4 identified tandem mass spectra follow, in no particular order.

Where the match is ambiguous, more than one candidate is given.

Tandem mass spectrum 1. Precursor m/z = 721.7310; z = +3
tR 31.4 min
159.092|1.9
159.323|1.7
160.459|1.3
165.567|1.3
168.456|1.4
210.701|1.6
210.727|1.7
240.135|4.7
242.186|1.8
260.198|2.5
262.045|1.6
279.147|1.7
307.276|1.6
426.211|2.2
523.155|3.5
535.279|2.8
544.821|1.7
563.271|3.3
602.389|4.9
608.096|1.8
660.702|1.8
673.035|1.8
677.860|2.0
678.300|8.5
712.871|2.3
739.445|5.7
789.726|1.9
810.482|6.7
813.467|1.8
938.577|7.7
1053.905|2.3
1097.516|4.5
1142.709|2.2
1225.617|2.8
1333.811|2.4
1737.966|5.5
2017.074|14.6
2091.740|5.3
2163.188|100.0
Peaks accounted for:
159.092,Imm-W
240.135,b2
242.186,y2-H2O
260.198,y2
426.211,b3
535.279,a4
563.271,b4
602.389,y6
678.300,b5
712.871,b11 2+
739.445,y7
810.482,y8
938.577,y9
1097.516,b8
1225.617,b9
1737.966,y15
2017.074,b17
2163.188,prec
Proposed peptides:
#1 [-17.0265]-QKWHDKQYKKAHLGTALK, 99%
Residues the ladder does not order: Q1-K2, K6-Y8, L13-A16

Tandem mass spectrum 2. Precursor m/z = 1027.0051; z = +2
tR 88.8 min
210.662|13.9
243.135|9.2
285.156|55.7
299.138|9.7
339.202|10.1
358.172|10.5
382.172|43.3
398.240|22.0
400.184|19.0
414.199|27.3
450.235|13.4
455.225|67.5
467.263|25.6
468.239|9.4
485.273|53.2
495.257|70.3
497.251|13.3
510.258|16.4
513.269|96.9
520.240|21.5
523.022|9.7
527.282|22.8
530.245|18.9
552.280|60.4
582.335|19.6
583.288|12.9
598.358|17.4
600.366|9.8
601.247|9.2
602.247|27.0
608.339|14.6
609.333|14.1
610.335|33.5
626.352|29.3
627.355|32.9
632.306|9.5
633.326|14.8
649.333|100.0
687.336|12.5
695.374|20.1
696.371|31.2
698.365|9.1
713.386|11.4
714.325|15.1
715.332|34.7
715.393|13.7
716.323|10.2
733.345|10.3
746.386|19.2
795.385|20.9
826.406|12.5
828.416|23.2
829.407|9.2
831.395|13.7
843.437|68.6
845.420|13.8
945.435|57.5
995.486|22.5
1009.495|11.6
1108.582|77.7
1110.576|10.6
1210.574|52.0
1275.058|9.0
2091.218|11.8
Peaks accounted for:
285.156,b4
358.172,y3
455.225,y4
530.245,PPFGM internal
552.280,y5
632.306,y6-NH3
649.333,y6
746.386,y7
826.406,y8-NH3
843.437,y8
945.435,b10
1108.582,y11
1210.574,b13
Proposed peptides:
#1 GVAGMPPFGMPPAPPPPPPQN, 90%
Residues the ladder does not order: G1-G4, M5-M10, P11-A13, P19-N21

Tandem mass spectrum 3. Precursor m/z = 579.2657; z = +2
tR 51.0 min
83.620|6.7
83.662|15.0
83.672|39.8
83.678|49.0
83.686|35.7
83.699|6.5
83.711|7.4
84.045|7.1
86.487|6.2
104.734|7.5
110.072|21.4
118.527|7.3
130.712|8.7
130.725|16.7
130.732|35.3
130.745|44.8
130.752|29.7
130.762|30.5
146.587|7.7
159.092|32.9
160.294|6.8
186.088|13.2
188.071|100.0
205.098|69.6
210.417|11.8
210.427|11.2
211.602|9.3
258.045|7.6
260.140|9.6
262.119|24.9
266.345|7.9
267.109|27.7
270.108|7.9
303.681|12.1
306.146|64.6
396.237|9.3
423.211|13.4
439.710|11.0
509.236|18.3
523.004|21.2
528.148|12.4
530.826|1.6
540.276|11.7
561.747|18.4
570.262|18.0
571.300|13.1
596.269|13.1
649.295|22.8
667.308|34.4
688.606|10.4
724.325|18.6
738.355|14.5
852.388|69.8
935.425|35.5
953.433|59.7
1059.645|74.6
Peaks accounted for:
84.045,Imm-E-H2O
110.072,Imm-H
159.092,Imm-W
205.098,y1
267.109,b2
306.146,y2
509.236,b4
570.262,prec-H2O 2+
596.269,b5
649.295,y6
667.308,b6
724.325,b7
852.388,b8
935.425,b9-H2O
953.433,b9
Proposed peptides:
#1 HEIESAGQTW, 99%
Residues the ladder does not order: H1-E2, I3-E4

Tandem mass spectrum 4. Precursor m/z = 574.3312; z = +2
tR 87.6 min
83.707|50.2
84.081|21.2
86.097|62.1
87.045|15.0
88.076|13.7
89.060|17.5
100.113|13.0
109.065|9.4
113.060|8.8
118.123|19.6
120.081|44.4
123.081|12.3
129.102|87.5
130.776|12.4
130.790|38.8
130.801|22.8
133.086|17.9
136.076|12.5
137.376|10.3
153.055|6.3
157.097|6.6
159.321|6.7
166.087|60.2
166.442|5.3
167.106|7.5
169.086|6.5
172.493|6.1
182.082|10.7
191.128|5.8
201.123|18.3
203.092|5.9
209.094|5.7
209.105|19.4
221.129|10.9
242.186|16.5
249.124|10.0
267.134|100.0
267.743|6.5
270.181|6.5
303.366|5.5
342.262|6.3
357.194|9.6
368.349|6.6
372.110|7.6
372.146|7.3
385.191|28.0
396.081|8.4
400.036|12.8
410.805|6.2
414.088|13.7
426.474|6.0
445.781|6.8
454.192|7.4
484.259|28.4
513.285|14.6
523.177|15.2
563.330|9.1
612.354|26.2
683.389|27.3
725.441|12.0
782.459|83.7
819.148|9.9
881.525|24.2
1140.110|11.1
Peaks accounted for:
84.081,Imm-K-NH3
86.097,Imm-L/I
120.081,Imm-F
129.102,a2
157.097,b2
166.087,y1
201.123,VT internal
242.186,a3
249.124,y2-H2O
267.134,y2
270.181,b3
385.191,PGMV internal
484.259,PGMVV internal
683.389,b7
782.459,b8
881.525,b9
Proposed peptides:
#1 GVLKPGMVVTF, 95%
Residues the ladder does not order: G1-V2, K4-M7

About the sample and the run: The sample originates from Homo sapiens. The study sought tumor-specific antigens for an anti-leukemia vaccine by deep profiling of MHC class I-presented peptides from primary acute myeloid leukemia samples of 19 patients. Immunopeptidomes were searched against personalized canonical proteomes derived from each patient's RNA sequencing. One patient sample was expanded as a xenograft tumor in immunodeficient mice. The spectra come from peptides that were not subjected to protease digestion. Instrument | Q Exactive HF.